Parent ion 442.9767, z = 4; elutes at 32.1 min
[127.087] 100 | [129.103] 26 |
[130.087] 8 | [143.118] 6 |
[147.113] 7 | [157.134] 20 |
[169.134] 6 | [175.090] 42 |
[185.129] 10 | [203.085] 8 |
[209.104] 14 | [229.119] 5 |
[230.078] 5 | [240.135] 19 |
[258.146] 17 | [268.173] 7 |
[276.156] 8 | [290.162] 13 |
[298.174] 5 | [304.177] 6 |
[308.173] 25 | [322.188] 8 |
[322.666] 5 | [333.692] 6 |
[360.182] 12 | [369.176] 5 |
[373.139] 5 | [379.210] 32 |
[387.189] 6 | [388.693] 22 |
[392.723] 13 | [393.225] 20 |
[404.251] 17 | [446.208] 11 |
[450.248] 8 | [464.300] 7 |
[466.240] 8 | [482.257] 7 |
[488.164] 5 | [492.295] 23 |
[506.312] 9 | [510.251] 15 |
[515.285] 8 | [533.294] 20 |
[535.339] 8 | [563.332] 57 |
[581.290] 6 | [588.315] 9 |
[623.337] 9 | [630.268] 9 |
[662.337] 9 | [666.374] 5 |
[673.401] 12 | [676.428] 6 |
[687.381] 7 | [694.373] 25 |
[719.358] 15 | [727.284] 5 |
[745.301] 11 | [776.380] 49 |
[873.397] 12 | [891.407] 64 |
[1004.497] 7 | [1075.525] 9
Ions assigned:
y1 147.11
y2 276.16
y3 404.25
y4 533.29
y5 662.34
y6 719.36
y6 2+ 360.18
y7 776.38
y7 2+ 388.69
y8 891.41
y8 2+ 446.21
y9 1004.50
y10 1075.53
y13 3+ 466.24
b2 203.09
b5 510.25
b6 581.29
b7 694.37
y1-H2O 129.10
y1-NH3 130.09
y2-H2O 258.15
y4-H2O 515.29
y5-H2O 2+ 322.67
y8-H2O 873.40
a2 175.09
a5 482.26
a7 666.37
int. AI-CO 157.13
int. AI 185.13
int. HA 209.10
int. ID 229.12
int. DGG 230.08
int. GIH 308.17
int. IHA 322.19
int. EEK-H2O 369.18
int. GGEE 373.14
int. GIHA 379.21
int. EEK 387.19
int. HAIA 393.23
Proposed peptide: AMGIHAIAIDGGEEKEK
How sure: 99%
Modified residues: none
Calculated monoisotopic mass: 1767.8825 Da
Share of listed intensity explained: 62%
Cleavages seen: 14 of 16
Species: Gibberella zeae

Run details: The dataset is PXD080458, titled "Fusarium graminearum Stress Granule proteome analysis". The sample material stems from Fusarium graminearum. The study characterises heat shock-induced stress granule-like structures in the wheat pathogen Fusarium graminearum, using purification followed by RNA-seq and proteomics. Proteins in the stress granule-enriched fraction were compared with whole-cell lysate under heat shock to find putative stress granule components, such as the mRNA export factor FgYra1. Experimental condition: extract: stress granule-enriched fraction. Digestion was done with trypsin. Source instrument: Q Exactive.